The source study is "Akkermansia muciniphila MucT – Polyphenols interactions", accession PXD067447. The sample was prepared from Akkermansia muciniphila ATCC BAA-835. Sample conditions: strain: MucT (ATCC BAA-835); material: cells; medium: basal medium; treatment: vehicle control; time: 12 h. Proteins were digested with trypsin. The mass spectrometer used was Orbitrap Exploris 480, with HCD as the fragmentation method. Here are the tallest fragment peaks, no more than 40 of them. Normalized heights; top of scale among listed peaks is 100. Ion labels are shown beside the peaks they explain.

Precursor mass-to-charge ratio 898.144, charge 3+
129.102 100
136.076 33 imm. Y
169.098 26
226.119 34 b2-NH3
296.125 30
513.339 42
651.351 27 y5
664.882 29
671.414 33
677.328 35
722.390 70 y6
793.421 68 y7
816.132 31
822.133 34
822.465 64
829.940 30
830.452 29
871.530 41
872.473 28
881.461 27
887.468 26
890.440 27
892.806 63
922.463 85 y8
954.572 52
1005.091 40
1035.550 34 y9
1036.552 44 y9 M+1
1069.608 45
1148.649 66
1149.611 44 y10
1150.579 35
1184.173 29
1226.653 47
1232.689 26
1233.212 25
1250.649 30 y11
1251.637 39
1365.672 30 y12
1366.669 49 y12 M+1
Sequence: NKGTKDLDKTILDTNLEAAYEIAR
Estimated confidence: good
Matched intensity: 33%
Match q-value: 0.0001
Order not shown by the fragments: N1-L12, Y20-R24